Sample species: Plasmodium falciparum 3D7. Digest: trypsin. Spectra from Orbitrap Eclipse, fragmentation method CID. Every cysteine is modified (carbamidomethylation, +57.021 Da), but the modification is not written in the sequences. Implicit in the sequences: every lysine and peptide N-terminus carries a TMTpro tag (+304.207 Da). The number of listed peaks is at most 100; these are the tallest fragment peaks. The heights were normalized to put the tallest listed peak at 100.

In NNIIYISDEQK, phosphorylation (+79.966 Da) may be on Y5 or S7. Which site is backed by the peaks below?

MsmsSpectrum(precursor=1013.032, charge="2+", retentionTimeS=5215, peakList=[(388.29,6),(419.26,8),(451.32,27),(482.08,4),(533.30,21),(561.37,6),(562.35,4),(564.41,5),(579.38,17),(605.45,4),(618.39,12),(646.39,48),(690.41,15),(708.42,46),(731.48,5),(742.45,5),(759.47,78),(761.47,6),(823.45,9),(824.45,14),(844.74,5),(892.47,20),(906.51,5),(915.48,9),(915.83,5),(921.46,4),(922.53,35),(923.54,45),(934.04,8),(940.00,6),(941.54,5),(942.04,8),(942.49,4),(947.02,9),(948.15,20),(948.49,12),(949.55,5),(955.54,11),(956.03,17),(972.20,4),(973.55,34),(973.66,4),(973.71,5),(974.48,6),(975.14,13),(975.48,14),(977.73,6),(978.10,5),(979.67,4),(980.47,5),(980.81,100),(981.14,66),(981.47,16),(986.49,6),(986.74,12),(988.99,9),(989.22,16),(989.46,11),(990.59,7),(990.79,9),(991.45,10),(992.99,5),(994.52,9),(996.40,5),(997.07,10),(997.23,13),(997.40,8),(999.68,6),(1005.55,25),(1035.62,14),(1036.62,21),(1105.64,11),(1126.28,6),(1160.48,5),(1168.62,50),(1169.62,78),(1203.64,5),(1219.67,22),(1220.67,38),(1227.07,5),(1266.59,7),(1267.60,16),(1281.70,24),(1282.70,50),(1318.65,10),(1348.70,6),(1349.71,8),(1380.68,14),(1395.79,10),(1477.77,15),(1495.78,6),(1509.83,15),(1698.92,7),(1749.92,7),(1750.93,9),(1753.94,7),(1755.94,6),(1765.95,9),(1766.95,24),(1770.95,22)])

b5 at 922.53 and b6 at 1035.62 can be explained by S7 but not by Y5. The site is S7, and the peptide is written NNIIYIS(ph)DEQK.

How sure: 99%
Assignments: 451.32: y1, 579.38: y2, 708.42: y3, 823.45: y4, 1266.59: y7, 419.26: b1, 533.30: b2, 646.39: b3, 759.47: b4, 922.53: b5, 1035.62: b6, 561.37: y2-18, 562.35: y2-17, 690.41: y3-18, 892.47: y5-98, 1005.55: y6-98, 1168.62: y7-98, 1281.70: y8-98, 742.45: b4-17, 1219.67: b8-98, 1348.70: b9-98, 618.39: a3, 731.48: a4, 1349.71: b9-98 M+1